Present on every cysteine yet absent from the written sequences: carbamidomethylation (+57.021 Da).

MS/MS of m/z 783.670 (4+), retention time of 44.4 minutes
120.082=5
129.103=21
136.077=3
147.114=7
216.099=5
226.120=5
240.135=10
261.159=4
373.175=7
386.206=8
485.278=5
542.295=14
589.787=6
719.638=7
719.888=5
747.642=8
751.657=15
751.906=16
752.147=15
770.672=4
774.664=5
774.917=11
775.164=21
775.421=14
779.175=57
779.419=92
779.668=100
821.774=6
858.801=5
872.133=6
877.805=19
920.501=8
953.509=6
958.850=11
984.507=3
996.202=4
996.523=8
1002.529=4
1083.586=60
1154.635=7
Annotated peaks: imm(F) at 120.082; y1-H2O+ at 129.103; imm(Y) at 136.077; y1+ at 147.114; b2-H2O+ at 240.135; y2+ at 261.159; b3+ at 373.175; b13-H2O++ at 719.888; precursor-H2O++++ at 779.175; precursor-NH3++++ at 779.419; precursor-NH3++++ 13C at 779.668; y22+++ at 858.801; y23+++ at 877.805; y24+++ at 920.501; y25+++ at 958.850; b9-NH3+ at 984.507
Top candidate: EKDKGLQTTQNGRFYAISARFKPFSNK [0.60] or other [0.40]
Precursor neutral mass: 3130.651 Da

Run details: Species sampled: Homo sapiens. Protein cleavage by trypsin. Fragmentation by HCD.